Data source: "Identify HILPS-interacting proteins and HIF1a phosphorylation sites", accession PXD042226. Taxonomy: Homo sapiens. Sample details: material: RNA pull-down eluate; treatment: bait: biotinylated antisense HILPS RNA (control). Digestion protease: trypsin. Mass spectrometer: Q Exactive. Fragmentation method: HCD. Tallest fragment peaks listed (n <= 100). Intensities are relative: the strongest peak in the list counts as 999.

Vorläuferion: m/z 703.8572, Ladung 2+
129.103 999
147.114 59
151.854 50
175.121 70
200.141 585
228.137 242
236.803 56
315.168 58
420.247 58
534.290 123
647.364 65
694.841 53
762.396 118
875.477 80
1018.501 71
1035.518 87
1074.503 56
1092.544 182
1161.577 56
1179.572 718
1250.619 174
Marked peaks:
147.114  y1
420.247  y4
534.290  y5
647.364  y6
762.396  y7
875.477  y8
1035.518  y9
1092.544  y10
1179.572  y11
1250.619  y12
228.137  b2
315.168  b3
1074.503  b10
1018.501  y9-NH3
1161.577  y11-H2O
129.103  a1
200.141  a2
694.841  precursor-H2O 2+
Proposed sequence: (cam)-VASGC(cam)LDINSSVK - 0.80